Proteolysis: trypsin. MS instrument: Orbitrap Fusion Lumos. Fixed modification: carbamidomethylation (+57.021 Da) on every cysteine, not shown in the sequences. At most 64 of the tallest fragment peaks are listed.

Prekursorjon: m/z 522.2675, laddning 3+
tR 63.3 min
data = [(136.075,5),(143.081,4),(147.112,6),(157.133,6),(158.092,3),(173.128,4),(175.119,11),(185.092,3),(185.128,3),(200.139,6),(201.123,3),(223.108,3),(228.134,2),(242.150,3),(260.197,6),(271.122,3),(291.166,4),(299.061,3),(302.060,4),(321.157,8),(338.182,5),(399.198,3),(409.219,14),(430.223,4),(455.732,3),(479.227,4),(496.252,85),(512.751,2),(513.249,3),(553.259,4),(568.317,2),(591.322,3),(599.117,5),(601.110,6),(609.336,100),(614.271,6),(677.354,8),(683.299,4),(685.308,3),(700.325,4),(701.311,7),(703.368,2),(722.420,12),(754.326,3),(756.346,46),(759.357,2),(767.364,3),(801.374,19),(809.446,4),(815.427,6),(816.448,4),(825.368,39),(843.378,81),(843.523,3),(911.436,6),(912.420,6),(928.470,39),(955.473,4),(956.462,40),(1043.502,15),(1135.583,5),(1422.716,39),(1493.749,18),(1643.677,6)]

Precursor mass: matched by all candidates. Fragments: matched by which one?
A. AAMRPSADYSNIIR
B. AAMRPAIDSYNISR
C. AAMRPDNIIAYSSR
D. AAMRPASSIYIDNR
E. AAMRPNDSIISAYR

E - AAMRPNDSIISAYR.

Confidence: secure
Interpreted peaks: {"y1+": 175.119, "y2+": 338.182, "y3+": 409.219, "y4+": 496.252, "y5+": 609.336, "y6+": 722.420, "y7+": 809.446, "y10+": 1135.583, "y12+": 1422.716, "y13+": 1493.749, "b2+": 143.081, "b4+": 430.223, "b7+": 756.346, "b8+": 843.378, "b9+": 956.462, "y1-NH3+": 158.092, "y2-NH3+": 321.157, "y4-NH3+": 479.227, "y5-H2O+": 591.322, "b8-H2O+": 825.368, "a9+": 928.470, "int. SI-CO": 173.128, "int. SI": 201.123, "imm Y": 136.075}